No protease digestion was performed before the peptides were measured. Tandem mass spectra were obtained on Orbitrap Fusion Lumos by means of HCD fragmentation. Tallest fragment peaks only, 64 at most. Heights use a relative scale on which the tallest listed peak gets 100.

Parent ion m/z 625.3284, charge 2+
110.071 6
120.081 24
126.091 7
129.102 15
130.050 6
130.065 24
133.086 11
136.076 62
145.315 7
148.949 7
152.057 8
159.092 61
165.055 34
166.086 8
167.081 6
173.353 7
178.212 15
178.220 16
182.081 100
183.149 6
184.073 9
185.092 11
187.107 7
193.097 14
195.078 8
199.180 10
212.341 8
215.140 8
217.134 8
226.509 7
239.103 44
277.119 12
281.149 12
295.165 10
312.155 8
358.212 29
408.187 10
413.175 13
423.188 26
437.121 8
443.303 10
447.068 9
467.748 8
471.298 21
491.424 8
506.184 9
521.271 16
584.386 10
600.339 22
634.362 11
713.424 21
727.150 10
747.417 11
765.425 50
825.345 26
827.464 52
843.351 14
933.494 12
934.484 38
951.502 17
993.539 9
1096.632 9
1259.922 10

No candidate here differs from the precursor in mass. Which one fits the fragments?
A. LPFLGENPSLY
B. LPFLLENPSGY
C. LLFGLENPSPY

B
The number of matched b and y ions is 4 for A, 8 for B and 1 for C.

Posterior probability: 99%
Annotated peaks: 120.081 = Imm-F | 136.076 = Imm-Y | 182.081 = y1 | 183.149 = a2 | 239.103 = y2 | 358.212 = b3 | 423.188 = y4 | 443.303 = a4 | 471.298 = b4 | 584.386 = b5 | 600.339 = PFLLE internal | 713.424 = b6 | 827.464 = b7 | 993.539 = b9-H2O